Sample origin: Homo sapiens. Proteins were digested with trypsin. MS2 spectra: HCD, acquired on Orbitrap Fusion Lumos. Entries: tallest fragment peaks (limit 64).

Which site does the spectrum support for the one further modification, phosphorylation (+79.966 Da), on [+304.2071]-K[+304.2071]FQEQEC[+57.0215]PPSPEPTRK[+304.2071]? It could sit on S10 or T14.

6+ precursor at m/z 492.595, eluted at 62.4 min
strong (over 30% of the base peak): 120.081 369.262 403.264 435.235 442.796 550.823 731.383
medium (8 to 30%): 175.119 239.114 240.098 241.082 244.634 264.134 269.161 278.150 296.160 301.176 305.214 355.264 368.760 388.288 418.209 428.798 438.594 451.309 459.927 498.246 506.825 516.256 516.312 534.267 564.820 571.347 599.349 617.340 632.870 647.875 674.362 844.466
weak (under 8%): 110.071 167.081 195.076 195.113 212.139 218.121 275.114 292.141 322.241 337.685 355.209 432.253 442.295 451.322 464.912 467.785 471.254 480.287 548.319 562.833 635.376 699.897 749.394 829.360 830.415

A fit to y4^2 at 403.264, y5^2 at 467.785 and y6^2 at 516.312 is obtained with S10 and not with T14. The site is S10: [+304.2071]-K[+304.2071]FQEQEC[+57.0215]PPS[+79.9663]PEPTRK[+304.2071].

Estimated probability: 99%
Interpreted peaks: 369.262 = b1^2; 442.796 = b2^2; 403.264 = y4^2; 550.823 = y7-98^2; 120.081 = imm(F); 599.349 = y8-98^2; 506.825 = b3^2; 516.312 = y6^2; 647.875 = y9-98^2; 305.214 = intact tag; 571.347 = b4^2; 464.912 = y9^3; 699.897 = b6^2; 635.376 = b5^2; 467.785 = y5^2; 355.209 = internal PTR; 451.322 = y1; 562.833 = b4-17^2